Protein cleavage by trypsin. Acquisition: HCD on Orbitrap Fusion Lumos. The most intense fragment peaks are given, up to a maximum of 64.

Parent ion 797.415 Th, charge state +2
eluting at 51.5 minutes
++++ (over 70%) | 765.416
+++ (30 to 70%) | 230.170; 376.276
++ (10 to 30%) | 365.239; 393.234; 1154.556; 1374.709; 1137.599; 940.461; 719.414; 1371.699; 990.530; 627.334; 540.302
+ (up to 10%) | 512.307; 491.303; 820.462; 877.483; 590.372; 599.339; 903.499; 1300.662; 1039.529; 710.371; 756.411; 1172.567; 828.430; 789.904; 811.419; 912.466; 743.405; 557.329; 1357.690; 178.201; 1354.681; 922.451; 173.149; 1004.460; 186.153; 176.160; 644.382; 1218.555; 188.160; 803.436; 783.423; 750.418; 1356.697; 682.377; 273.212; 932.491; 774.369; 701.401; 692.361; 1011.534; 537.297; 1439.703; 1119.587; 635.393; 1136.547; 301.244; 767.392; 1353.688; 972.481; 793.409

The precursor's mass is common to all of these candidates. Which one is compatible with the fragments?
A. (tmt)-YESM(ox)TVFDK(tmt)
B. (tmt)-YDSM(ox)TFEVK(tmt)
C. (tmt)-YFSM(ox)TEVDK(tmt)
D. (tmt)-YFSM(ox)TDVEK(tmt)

(tmt)-YFSM(ox)TEVDK(tmt), choice C. Matched b and y ions per candidate: 4 for A, 3 for B, 11 for C and 8 for D.

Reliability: secure
Fragment annotation:
230.170 cleaved tag
365.239 a1
376.276 y1
393.234 b1
491.303 y2
512.307 a2
540.302 b2
590.372 y3
599.339 a3
627.334 b3
701.401 y4-H2O
710.371 b4-CH4SO
719.414 y4
765.416 p-CH4SO²⁺
774.369 b4
803.436 y5-NH3
811.419 b5-CH4SO
820.462 y5
903.499 y6-CH4SO
940.461 b6-CH4SO
990.530 y7-CH4SO
1004.460 b6
1039.529 b7-CH4SO
1137.599 y8-CH4SO
1154.556 b8-CH4SO
1218.555 b8